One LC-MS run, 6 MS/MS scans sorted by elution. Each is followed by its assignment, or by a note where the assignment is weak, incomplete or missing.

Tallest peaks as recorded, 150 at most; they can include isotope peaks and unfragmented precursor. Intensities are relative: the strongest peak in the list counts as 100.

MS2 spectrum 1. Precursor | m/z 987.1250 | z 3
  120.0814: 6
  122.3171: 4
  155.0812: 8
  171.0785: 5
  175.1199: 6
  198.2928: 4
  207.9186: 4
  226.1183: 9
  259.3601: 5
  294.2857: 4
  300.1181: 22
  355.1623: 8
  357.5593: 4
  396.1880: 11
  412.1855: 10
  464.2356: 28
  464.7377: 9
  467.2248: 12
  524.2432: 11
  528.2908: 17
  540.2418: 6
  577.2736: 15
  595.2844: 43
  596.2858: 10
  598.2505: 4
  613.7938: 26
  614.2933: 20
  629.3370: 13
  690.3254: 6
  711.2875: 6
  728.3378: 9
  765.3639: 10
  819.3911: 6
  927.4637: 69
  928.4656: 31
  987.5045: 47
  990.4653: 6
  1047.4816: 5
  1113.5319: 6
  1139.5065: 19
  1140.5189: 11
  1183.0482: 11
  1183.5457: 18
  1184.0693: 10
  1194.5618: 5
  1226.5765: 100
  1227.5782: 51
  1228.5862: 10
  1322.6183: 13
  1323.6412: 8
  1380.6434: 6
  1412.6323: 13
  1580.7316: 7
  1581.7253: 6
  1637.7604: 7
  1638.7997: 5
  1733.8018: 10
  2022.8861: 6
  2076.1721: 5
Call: GPP(+15.99)GAAGAP(+15.99)GPQGFQGPAGEP(+15.99)GEP(+15.99)GQTGPAGAR (confidence 65%) / other (confidence 35%)
Peak assignments:
mz,ion
120.0814,imm(F)
155.0812,b2
171.0785,internal P(+15.99)G
175.1199,y1
226.1183,internal PQ
300.1181,internal GEP(+15.99)
355.1623,internal PAGE
396.1880,b5
464.2356,y10++
464.7377,y10++ isotope
467.2248,b6
524.2432,b7
528.2908,y6
577.2736,b8-H2O
595.2844,b8
596.2858,b8 isotope
598.2505,internal P(+15.99)GEP(+15.99)GQ
613.7938,y13++
614.2933,y13++ isotope
629.3370,y7
690.3254,b9-H2O
765.3639,b10
819.3911,y18++
927.4637,y10
928.4656,y10 isotope
990.4653,b12
1047.4816,b13
1113.5319,y12
1183.0482,y25++
1183.5457,y25++ isotope
1194.5618,b14
1226.5765,y13
1227.5782,y13 isotope
1228.5862,y13 2nd isotope
1322.6183,b15
1412.6323,y15
1580.7316,y17
1581.7253,y17 isotope
1637.7604,y18
1733.8018,b20

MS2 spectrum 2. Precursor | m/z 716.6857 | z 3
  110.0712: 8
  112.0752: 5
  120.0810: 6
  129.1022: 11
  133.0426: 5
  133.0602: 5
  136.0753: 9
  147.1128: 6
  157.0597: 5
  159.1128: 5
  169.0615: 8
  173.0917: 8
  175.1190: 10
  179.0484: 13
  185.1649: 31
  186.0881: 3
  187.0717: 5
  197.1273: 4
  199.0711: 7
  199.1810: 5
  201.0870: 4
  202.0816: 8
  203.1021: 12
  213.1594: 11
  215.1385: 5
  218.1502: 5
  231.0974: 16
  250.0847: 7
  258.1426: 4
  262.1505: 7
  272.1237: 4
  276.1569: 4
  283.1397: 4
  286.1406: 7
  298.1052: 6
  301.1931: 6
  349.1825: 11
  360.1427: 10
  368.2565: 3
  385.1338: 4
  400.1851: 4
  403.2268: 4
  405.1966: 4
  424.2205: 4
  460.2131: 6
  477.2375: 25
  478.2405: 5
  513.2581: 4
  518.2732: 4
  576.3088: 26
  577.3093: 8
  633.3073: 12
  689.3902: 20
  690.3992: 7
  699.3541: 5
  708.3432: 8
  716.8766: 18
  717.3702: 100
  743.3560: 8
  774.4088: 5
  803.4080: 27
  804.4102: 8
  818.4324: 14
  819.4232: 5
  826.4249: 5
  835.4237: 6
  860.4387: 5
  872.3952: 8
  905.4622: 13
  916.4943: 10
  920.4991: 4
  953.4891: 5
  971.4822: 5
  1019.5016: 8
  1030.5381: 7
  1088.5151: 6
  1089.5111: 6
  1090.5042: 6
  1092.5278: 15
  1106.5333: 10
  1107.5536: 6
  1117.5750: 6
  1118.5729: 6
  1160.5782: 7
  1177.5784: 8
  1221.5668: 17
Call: TEELNK(+27.99)EVASNSELVQSSR (confidence 90%)
Peak assignments:
mz,ion
175.1190,y1
203.1021,a2
231.0974,b2
258.1426,internal VAS
262.1505,y2
349.1825,y3
360.1427,b3
400.1851,internal NK(+27.99)E
460.2131,y4-NH3
477.2375,y4
478.2405,y4 isotope
576.3088,y5
577.3093,y5 isotope
689.3902,y6
690.3992,y6 isotope
743.3560,b6
818.4324,y7
872.3952,b7
905.4622,y8
971.4822,b8
1019.5016,y9
1088.5151,y10-H2O
1089.5111,y10-NH3
1106.5333,y10
1177.5784,y11

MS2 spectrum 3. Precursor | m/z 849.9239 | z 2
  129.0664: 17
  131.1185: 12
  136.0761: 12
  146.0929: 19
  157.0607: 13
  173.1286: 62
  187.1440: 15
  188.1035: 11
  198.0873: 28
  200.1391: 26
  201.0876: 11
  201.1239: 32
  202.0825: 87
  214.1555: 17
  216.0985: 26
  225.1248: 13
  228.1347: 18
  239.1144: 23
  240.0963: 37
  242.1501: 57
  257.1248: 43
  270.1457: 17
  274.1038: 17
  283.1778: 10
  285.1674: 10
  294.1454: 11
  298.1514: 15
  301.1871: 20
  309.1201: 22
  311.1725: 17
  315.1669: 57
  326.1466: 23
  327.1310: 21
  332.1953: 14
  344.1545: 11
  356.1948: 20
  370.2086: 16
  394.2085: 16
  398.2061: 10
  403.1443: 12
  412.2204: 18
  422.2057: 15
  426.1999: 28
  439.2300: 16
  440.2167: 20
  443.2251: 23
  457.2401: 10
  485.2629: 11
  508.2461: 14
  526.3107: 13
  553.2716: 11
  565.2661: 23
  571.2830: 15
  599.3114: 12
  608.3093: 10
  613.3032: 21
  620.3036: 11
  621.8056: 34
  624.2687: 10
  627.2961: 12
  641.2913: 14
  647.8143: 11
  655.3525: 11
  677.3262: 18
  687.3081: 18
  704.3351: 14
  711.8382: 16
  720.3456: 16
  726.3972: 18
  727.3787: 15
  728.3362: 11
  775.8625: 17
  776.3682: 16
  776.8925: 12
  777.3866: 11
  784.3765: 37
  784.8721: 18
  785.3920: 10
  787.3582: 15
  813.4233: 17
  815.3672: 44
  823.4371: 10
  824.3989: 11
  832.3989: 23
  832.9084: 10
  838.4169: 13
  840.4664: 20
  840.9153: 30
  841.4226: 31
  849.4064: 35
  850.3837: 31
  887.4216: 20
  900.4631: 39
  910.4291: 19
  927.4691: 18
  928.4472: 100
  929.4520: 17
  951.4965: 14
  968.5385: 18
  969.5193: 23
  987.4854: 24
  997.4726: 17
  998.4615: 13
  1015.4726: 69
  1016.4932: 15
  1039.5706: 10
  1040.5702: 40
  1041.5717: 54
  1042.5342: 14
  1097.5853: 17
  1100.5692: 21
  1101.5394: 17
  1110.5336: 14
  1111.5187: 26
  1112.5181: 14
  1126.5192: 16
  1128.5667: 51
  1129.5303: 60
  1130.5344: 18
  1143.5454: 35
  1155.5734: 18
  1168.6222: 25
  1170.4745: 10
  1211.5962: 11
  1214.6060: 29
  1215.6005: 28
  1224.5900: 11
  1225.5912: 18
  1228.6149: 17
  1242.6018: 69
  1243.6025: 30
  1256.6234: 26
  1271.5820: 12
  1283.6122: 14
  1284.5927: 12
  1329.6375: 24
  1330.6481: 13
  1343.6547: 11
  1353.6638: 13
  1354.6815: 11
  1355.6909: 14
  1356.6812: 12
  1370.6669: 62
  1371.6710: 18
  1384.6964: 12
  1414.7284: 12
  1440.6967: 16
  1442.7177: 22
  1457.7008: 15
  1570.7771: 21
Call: QISNLQQSISD(-18.01)AEQR (confidence 40%) / QISNLQQSISDAE(-18.01)QR (confidence 25%) / QISNLQQSIS(-18.01)DAEQR (confidence 20%) / other (confidence 15%)
The fragments leave the site open.
Peak assignments under the best match:
mz,ion
214.1555,a2
225.1248,b2-NH3
242.1501,b2
285.1674,y2-H2O
301.1871,a3
311.1725,b3-H2O
315.1669,internal ISN
326.1466,internal QQS-H2O
344.1545,internal QQS
356.1948,internal NLQ
370.2086,internal LQQ
426.1999,b4-NH3
443.2251,b4
457.2401,internal LQQS
508.2461,y9++
620.3036,y11-NH3++
677.3262,y12-NH3++
687.3081,y6
720.3456,y13-H2O++
776.8925,y14-H2O++
840.9153,precursor-H2O++
841.4226,precursor-H2O++ isotope
887.4216,y8
997.4726,y9-H2O
998.4615,y9-NH3
1015.4726,y9
1126.5192,y10-NH3
1143.5454,y10
1256.6234,y11
1370.6669,y12
1371.6710,y12 isotope
1457.7008,y13
1570.7771,y14

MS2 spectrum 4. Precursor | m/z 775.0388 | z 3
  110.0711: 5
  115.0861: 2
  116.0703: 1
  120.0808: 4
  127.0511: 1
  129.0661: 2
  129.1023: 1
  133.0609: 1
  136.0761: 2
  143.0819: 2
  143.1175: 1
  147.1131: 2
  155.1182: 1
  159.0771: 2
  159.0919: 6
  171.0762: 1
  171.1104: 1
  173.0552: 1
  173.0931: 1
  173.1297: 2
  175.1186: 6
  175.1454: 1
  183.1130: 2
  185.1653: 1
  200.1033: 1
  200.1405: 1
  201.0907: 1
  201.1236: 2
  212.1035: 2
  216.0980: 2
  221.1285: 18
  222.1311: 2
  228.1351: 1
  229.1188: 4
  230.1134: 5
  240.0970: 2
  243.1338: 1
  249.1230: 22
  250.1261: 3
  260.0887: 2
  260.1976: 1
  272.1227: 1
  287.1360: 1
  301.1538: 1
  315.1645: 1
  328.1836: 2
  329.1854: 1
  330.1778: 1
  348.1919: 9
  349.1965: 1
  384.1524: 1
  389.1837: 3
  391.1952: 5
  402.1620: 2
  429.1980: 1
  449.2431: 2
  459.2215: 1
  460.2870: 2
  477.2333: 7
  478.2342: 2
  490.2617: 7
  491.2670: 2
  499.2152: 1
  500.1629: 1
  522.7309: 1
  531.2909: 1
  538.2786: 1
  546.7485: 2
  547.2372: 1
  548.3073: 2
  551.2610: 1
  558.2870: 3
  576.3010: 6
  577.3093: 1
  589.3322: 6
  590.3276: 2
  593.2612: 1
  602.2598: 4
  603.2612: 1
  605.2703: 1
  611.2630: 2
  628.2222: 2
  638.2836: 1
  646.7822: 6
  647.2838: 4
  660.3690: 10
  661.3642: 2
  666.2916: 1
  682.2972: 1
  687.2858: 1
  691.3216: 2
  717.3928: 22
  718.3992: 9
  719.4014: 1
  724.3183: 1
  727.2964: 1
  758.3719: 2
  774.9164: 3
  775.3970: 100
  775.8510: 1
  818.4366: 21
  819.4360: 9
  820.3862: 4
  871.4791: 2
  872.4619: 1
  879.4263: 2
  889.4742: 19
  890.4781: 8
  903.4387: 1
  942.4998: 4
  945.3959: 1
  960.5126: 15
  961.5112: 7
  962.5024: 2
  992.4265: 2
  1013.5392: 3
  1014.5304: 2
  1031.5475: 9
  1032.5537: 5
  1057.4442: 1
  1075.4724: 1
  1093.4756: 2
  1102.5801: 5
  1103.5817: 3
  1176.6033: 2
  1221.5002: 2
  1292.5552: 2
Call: TFVEVDEN(+0.98)GTQAAAATGAVVSER (confidence 95%)
Peak assignments:
mz,ion
115.0861,internal AA-CO
120.0808,imm(F)
129.0661,internal GA
143.0819,internal AA
159.0771,internal GT
173.0552,internal N(+0.98)G
173.0931,internal AT
175.1186,y1
200.1033,internal QA
201.1236,internal VE-CO
212.1035,internal TQ-H2O
221.1285,a2
222.1311,a2 isotope
228.1351,internal GAV
229.1188,internal VE
230.1134,internal TQ
249.1230,b2
250.1261,b2 isotope
287.1360,y2-NH3
315.1645,internal AAAT
330.1778,b3-H2O
348.1919,b3
349.1965,b3 isotope
391.1952,y3
402.1620,internal N(+0.98)GTQ
449.2431,a4
459.2215,b4-H2O
477.2333,b4
478.2342,b4 isotope
490.2617,y4
491.2670,y4 isotope
548.3073,a5
558.2870,b5-H2O
576.3010,b5
577.3093,b5 isotope
589.3322,y5
660.3690,y6
691.3216,b6
717.3928,y7
718.3992,y7 isotope
719.4014,y7 2nd isotope
818.4366,y8
819.4360,y8 isotope
820.3862,b7
872.4619,y9-NH3
889.4742,y9
890.4781,y9 isotope
942.4998,y10-H2O
960.5126,y10
961.5112,y10 isotope
992.4265,b9
1013.5392,y11-H2O
1031.5475,y11
1032.5537,y11 isotope
1075.4724,b10-H2O
1093.4756,b10
1102.5801,y12
1103.5817,y12 isotope
1292.5552,b12

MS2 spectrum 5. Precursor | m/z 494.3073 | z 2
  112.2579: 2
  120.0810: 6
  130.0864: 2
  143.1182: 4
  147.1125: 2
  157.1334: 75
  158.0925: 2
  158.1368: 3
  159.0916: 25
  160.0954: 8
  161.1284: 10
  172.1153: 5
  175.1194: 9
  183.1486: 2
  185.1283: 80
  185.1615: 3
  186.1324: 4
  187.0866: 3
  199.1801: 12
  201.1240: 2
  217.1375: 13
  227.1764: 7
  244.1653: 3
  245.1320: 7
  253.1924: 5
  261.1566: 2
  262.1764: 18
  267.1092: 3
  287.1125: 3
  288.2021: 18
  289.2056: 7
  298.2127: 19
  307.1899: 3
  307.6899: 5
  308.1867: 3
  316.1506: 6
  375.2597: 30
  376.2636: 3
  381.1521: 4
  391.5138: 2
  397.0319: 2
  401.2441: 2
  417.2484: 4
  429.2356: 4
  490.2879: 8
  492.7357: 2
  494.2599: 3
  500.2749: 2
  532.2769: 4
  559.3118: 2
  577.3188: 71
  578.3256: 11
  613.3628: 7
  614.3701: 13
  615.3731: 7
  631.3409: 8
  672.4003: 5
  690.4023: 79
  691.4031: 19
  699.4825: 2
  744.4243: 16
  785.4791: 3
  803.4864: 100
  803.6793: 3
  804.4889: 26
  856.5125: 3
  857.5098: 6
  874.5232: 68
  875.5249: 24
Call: unknown

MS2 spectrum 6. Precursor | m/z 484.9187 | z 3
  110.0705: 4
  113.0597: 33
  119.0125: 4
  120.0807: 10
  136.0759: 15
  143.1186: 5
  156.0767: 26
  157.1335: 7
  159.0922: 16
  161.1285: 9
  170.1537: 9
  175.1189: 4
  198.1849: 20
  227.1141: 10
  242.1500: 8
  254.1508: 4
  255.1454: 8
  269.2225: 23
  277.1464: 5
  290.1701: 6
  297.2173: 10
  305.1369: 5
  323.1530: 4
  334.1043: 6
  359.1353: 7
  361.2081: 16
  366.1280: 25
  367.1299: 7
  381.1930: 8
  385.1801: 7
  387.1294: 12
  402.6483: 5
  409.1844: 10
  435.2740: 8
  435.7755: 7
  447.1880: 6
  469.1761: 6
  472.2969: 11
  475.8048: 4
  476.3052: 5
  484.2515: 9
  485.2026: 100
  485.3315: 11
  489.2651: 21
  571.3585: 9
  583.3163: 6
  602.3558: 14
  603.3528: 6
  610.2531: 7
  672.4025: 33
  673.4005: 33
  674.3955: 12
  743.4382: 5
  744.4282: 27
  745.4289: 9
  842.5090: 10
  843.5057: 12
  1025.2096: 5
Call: YSDMIVAAIQAEK(+14.02) (confidence 85%) / other (confidence 15%)
Peak assignments:
mz,ion
136.0759,imm(Y)
143.1186,y1-H2O
161.1285,y1
242.1500,internal VAA
290.1701,y2
334.1043,internal SDM
361.2081,y3
366.1280,b3
367.1299,b3 isotope
447.1880,internal SDMI
489.2651,y4
602.3558,y5
610.2531,b5
673.4005,y6
744.4282,y7
745.4289,y7 isotope
843.5057,y8

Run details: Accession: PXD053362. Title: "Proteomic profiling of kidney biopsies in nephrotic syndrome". The sample material stems from Homo sapiens. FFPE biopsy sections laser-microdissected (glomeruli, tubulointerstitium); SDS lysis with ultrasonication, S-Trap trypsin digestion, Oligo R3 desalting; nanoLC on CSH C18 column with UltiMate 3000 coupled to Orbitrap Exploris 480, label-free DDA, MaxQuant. Sample details: material: laser-microdissected kidney biopsy tissue (FFPE); clinical group: idiopathic nephrotic syndrome. Proteolytic enzyme: trypsin. Acquisition: HCD on Orbitrap Exploris 480.